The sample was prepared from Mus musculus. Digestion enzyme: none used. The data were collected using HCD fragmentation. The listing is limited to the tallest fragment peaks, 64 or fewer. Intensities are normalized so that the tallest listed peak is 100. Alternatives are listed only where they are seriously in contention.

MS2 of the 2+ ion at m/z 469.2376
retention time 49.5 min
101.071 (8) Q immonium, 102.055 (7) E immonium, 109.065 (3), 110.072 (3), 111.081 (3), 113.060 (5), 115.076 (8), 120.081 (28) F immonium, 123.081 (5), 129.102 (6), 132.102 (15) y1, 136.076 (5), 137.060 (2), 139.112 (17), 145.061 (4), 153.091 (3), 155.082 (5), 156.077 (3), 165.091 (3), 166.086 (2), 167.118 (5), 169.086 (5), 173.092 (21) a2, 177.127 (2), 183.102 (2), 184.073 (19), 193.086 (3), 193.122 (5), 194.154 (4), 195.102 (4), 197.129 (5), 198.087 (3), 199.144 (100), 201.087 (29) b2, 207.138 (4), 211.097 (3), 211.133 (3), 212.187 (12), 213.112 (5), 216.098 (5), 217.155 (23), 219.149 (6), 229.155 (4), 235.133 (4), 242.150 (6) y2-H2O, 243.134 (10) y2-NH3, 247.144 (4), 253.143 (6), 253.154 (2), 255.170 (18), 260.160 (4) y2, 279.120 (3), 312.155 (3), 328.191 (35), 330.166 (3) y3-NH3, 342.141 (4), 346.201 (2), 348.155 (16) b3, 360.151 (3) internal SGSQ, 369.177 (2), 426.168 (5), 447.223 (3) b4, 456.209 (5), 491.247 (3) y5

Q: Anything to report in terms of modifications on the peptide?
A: No, nothing to report.

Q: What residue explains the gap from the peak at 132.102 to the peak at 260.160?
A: The gap amounts to 128.058; the matching residue is glutamine (Q) at residue mass 128.059.

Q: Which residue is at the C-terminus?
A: Leucine or isoleucine [L/I].

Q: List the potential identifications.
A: AEFVSGSQL (confidence 0.98)

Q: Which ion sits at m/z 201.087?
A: The peak at m/z 201.087 comes from b2, that is, the first 2 residues (AE), charge 1+.

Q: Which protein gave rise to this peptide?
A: ATP synthase peripheral stalk subunit d, mitochondrial (Atp5pd, Q9DCX2), residues 102 to 110.

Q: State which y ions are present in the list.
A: y1, y2 and y5.

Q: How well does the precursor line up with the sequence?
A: With a calculated m/z of 469.2349, the error comes to +5.7 ppm.